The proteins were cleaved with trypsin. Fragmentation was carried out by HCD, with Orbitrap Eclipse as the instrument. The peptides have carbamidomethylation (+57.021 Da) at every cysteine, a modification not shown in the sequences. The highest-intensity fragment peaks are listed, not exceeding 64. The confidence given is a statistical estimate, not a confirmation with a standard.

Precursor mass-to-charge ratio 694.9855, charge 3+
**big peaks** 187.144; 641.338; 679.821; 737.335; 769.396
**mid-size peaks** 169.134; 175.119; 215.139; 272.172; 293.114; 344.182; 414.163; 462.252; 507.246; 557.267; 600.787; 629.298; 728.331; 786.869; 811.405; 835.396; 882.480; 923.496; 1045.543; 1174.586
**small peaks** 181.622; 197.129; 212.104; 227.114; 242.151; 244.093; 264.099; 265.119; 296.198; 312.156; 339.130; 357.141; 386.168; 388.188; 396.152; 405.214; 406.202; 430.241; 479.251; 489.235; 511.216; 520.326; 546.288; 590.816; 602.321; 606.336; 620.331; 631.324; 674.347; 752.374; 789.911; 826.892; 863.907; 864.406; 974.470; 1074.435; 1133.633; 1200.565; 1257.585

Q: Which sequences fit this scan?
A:
1. [Gln->pyro-Glu]-QTSGGPVDTGPEYHQELER [99%]

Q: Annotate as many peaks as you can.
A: [(175.119, "y1"), (212.104, "int(GGP)"), (312.156, "int(PVD)"), (339.130, "b4-H2O"), (357.141, "b4"), (386.168, "a5"), (396.152, "b5-H2O"), (414.163, "b5"), (511.216, "b6"), (546.288, "y4"), (600.787, "y9 2+"), (629.298, "y10 2+"), (674.347, "y5"), (679.821, "y11 2+"), (728.331, "y12-H2O 2+"), (737.335, "y12 2+"), (786.869, "y13 2+"), (811.405, "y6"), (835.396, "y14 2+"), (863.907, "y15 2+"), (864.406, "y15 2+ isotope"), (974.470, "y7"), (1200.565, "y9"), (1257.585, "y10")]

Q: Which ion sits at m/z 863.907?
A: Ion y15 2+ is the peak at m/z 863.907: the last 15 residues (GPVDTGPEYHQELER), charge 2+.

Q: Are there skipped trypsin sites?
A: Missed cleavages: none.

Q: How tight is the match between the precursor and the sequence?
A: Computed m/z 694.9836, giving +2.7 ppm error.